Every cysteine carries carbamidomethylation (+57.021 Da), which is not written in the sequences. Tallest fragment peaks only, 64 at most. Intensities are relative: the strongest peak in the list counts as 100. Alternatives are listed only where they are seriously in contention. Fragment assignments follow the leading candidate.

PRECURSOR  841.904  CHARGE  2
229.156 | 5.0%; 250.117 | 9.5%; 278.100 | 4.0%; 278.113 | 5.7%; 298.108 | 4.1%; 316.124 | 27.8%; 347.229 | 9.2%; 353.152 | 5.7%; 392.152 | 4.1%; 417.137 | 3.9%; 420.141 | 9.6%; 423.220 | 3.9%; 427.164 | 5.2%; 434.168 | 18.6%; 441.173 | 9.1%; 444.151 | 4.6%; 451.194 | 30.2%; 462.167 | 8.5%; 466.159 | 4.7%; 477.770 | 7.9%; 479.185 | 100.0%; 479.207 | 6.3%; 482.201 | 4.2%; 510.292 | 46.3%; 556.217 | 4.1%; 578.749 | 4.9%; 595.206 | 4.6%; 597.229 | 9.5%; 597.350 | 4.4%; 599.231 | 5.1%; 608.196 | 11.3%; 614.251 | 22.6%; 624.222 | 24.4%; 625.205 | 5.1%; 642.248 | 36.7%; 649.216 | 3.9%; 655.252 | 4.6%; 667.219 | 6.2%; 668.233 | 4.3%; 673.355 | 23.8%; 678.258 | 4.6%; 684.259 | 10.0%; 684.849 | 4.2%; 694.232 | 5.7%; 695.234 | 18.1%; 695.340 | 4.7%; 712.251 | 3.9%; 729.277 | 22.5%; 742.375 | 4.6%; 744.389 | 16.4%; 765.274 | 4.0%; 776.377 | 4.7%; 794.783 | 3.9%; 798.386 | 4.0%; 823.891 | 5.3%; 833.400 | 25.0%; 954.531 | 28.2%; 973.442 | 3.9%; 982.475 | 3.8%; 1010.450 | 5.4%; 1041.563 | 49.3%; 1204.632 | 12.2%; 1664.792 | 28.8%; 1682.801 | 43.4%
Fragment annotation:
| m/z | ion |
|---|---|
| 347.229 | y3 |
| 510.292 | y4 |
| 673.355 | y5 |
| 744.389 | y6 |
| 954.531 | y8 |
| 477.770 | y8 2+ |
| 1041.563 | y9 |
| 1204.632 | y10 |
| 798.386 | y13 2+ |
| 316.124 | b3 |
| 479.185 | b4 |
| 642.248 | b5 |
| 729.277 | b6 |
| 1010.450 | b9 |
| 462.167 | b4-NH3 |
| 712.251 | b6-NH3 |
| 451.194 | a4 |
| 614.251 | a5 |
| 833.400 | precursor-NH3 2+ |
| 1682.801 | precursor |
| 250.117 | int NY-CO |
| 278.113 | int NY |
| 392.152 | int NNY |
| 441.173 | int NYY |
What it could be:
1. SNNYYSPLAYYISK, probability 99%
Elemental formula: C79H111N17O24 | Intensity explained: 66% | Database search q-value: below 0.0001 | Protein match: Probable ATP-dependent permease (ADP1, P25371) | Location: 860-873 | Residues whose order the peaks leave open: P7-L8, I12-K14

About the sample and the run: In terms of species, the sample is from Saccharomyces cerevisiae. Vacuoles were isolated from wild-type and vps35 deletion Saccharomyces cerevisiae grown to stationary phase and analysed by label-free proteomics. The aim was to identify retromer cargoes that accumulate in vacuoles when the retromer subunit Vps35 is missing. Sample details: strain: BY4741; material: isolated vacuoles; genotype: wild type; time: stationary phase. The digest was prepared with trypsin. The instrument used was timsTOF Pro.